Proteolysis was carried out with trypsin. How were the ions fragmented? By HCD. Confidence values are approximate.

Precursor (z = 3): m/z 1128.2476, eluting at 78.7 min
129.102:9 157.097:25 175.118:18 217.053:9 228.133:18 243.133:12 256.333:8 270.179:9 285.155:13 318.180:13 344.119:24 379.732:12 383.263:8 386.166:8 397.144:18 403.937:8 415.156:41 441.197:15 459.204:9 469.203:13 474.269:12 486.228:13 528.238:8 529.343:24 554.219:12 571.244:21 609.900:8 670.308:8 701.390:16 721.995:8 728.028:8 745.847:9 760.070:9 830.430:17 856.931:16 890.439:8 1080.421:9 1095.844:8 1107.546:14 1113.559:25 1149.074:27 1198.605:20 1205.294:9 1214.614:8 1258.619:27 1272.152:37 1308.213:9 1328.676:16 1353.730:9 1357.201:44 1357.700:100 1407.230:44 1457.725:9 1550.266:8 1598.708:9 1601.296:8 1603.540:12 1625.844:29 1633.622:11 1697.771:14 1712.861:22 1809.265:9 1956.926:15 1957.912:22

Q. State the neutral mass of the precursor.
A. From (m/z − 1.00728) × 3 we get 3381.721 Da.

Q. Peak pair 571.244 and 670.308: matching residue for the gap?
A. It works out to 99.064, which fits valine (V) (residue mass 99.068).

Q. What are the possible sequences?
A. (+43.01)-LAGGNDVGIFVAGVLEDSPAAKEGLEEGDQILR, confident

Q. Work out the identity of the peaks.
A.
1357.700 y26(2+) M+1
1357.201 y26(2+)
1272.152 y24(2+)
1625.844 y15
1149.074 y22(2+)
1258.619 y11
1113.559 y21(2+)
157.097 b1
529.343 y4
344.119 int GGND
1712.861 y16
571.244 b6
1198.605 y23(2+)
228.133 b2
175.118 y1
830.430 y7
856.931 y16(2+)
701.390 y6
1328.676 y25(2+)
1956.926 y18
285.155 b3
318.180 int GIF
554.219 b6-NH3
243.133 int LE
270.179 int VGI
1457.725 y13
129.102 a1
386.166 int GNDV
670.308 b7
1214.614 b13